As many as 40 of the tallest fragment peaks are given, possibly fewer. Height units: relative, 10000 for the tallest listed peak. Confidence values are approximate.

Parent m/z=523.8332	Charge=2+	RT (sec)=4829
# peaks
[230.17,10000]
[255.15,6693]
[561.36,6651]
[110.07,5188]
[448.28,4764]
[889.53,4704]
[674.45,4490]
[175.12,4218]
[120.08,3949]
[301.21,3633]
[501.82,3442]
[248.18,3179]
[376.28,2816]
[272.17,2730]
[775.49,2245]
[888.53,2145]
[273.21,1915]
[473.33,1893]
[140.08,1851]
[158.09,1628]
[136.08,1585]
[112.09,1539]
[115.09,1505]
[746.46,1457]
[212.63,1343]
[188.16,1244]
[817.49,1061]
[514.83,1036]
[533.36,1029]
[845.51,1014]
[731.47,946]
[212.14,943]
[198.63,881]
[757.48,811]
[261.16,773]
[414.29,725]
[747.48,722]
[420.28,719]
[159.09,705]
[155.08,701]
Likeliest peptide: (tmt)-AFLLTPR
Match confidence: 0.99
Molecular formula: C47[13C]4H84N11[15N]O11; Residues whose order the peaks leave open: none
Identified fragments: 175.12 -> y_1, 272.17 -> y_2, 746.46 -> y_6, 301.21 -> b_1, 448.28 -> b_2, 561.36 -> b_3, 674.45 -> b_4, 775.49 -> b_5, 158.09 -> y_1-NH3, 255.15 -> y_2-NH3, 757.48 -> b_5-H2O, 273.21 -> a_1, 420.28 -> a_2, 533.36 -> a_3, 514.83 -> precursor-H2O(2+), 261.16 -> FL internal, 112.09 -> imm. R-NH3, 120.08 -> imm. F, 230.17 -> intact tag

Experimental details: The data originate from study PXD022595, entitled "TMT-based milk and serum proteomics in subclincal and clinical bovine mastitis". Species of origin: Bos taurus. Sample conditions: material: serum. Enzyme: trypsin. Spectra were acquired on Q Exactive.